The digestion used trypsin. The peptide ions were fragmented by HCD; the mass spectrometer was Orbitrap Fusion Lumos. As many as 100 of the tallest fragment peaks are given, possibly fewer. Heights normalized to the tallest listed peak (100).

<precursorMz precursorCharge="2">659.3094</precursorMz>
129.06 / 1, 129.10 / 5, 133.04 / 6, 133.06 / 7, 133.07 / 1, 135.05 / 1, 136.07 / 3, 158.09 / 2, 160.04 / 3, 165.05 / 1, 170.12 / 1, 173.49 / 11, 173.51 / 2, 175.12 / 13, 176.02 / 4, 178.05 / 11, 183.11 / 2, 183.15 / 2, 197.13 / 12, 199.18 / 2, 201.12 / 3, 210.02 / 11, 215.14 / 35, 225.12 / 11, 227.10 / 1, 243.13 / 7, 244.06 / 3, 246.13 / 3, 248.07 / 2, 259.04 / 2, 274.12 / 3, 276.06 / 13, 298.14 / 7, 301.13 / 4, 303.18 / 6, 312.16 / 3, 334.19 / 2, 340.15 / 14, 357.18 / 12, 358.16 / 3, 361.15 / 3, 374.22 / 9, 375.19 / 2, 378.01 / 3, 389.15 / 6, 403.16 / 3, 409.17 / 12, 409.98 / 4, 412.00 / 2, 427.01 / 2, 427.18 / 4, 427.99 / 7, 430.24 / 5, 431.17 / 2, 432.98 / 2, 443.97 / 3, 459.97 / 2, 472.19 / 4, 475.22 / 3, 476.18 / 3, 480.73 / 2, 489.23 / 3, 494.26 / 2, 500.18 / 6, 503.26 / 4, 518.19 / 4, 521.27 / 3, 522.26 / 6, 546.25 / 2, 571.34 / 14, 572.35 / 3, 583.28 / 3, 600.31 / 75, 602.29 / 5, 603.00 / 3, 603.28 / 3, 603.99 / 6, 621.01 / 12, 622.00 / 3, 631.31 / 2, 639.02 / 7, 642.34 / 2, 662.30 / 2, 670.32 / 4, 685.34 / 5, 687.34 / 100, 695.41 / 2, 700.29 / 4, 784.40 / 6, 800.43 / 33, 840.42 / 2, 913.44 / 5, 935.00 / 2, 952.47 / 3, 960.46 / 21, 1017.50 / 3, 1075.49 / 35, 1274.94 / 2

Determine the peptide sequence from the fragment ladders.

Charge 2+ and m/z 659.3094 put the neutral mass of the precursor at 1316.604 Da.

y ions, from the C-terminus, starting at water plus a proton (19.018):
y1 175.12: +156.10 = R
y2 303.18: +128.06 = Q
y3 374.22: +71.04 = A
y4 503.26: +129.04 = E
y5 600.31: +97.05 = P
y6 687.34: +87.03 = S
y7 800.43: +113.09 = L/I
y8 960.46: +160.03 = C(+57.02)
y9 1075.49: +115.03 = D
Whole peptide (MH+) minus the last y ion: 242.12 = a mass that would fit E + L/I, or K + N

The b series goes from the N-terminus, and its starting value is a proton (1.007):
b2 243.13: +242.12 = a mass that would fit E + L/I, or K + N
b3 358.16: +115.03 = D
b4 518.19: +160.03 = C(+57.02)

That gives <gap 242.12>DC(+57.02)LSPEAQR; these steps do not settle the rest. Read L as L or I.

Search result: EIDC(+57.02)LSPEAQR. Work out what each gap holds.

EI accounts for the 242.12 gap (calc. 242.127).
Whole peptide: calculated 1316.603 Da, measured 1316.604.

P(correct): 0.99
Marked peaks:
  175.12 y1
  303.18 y2
  374.22 y3
  503.26 y4
  600.31 y5
  687.34 y6
  800.43 y7
  960.46 y8
  480.73 y8^2+
  1075.49 y9
  243.13 b2
  358.16 b3
  518.19 b4
  158.09 y1-NH3
  583.28 y5-NH3
  670.32 y6-NH3
  225.12 b2-H2O
  340.15 b3-H2O
  500.18 b4-H2O
  700.29 b6-H2O
  215.14 a2
  183.11 internal-LS-H2O
  201.12 internal-LS
  227.10 internal-PE
  246.13 internal-C(+57.02)L-CO
  248.07 internal-DC(+57.02)-CO
  274.12 internal-C(+57.02)L
  276.06 internal-DC(+57.02)
  298.14 internal-PEA
  361.15 internal-C(+57.02)LS
  389.15 internal-IDC(+57.02)
  476.18 internal-DC(+57.02)LS
  133.04 imm C(cam)